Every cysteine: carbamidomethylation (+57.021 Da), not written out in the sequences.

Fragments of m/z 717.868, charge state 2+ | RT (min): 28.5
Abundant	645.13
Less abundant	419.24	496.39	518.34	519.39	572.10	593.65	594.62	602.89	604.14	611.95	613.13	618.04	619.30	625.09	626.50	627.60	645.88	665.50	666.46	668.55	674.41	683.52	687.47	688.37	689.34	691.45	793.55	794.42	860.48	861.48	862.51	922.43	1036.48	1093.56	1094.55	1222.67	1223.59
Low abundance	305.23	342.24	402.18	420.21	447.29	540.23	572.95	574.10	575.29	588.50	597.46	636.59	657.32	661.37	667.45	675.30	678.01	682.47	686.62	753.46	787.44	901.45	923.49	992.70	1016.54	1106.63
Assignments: y3 (305.23); y4 (419.24); y5 (518.34); y6 (665.50); y7 (793.55); y8 (922.43); y9 (1036.48); y10 (1093.56); y11 (1222.67); y11(2+) (611.95); y12(2+) (668.55); b3 (342.24); b9 (1016.54); y4-17 (402.18); b5-17 (496.39); b7-17 (753.46); y4 13C (420.21); y5 13C (519.39); y6 13C (666.46); y7 13C (794.42); y8 13C (923.49); y10 13C (1094.55); y11 13C (1223.59)
Putative peptide: VLEGNEQFVNSAK (high, 99%)
Modifications: none | Molecular formula: C62H99N17O22 | Monoisotopic mass: 1433.7151 Da | Matched intensity: 41% | Bonds covered: 10 of 12 | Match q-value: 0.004 | Stretches of unproven order: S11-K13

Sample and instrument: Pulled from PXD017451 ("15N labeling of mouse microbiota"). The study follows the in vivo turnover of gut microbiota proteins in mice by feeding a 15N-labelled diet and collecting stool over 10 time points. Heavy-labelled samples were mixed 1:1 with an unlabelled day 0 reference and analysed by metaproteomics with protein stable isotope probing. Stool protein extracted with SDS/urea buffer; day 0 light sample spiked 1:1 into each 15N-labelled sample; in-solution trypsin digestion; LC-MS/MS on LTQ Orbitrap Elite. Sample details: organism: Mus musculus gut microbiota; material: stool; treatment: 15N-labelled diet; mixture: labelled sample plus unlabelled day 0 reference. The protease here was trypsin. Which instrument and fragmentation? LTQ Orbitrap Elite and CID. The fragment scans are low resolution (about ±0.5 m/z).